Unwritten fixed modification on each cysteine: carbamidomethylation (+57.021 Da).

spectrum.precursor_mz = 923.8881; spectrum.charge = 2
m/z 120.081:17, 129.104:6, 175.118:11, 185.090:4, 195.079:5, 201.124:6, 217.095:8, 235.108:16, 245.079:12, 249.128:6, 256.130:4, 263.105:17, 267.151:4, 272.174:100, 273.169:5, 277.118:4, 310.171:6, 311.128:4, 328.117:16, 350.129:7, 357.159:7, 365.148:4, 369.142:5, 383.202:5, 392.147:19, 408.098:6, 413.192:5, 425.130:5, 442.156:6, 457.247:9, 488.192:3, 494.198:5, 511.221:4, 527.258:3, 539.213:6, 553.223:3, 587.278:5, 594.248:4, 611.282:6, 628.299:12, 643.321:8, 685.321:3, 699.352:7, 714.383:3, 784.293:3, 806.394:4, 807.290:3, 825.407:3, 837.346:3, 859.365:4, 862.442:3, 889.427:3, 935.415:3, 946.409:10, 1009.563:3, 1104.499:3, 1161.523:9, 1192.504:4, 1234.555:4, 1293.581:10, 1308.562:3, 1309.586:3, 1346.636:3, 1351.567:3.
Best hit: FDEFFSQSCAPGSDPR - 0.99
Molecular formula: C80H111N21O28S; Intensity explained: 51%; Source protein: Lactotransferrin (LTF, G1TFW8); Position in protein: 502-517; Protein's organism: Oryctolagus cuniculus; Stretches of unproven order: F1-D2, F5-Q7, P11-D14
Ions assigned: 272.174 = y2+, 392.147 = b3+, 263.105 = b2+, 120.081 = imm F, 235.108 = a2+, 628.299 = y6+, 245.079 = internal DE, 175.118 = y1+, 946.409 = y9+, 699.352 = y7+, 611.282 = y6-NH3+, 539.213 = b4+, 859.365 = y8+, 277.118 = internal EF, 511.221 = a4+, 1308.562 = y12+

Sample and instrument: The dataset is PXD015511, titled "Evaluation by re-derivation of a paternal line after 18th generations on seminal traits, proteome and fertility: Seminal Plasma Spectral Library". The sample was prepared from Oryctolagus cuniculus. Experimental condition: strain: paternal line R; material: seminal plasma; extract: 1D SDS-PAGE gel slices, in-gel trypsin digest. Peptides were produced with trypsin as the protease. The measurements were made on TripleTOF 5600.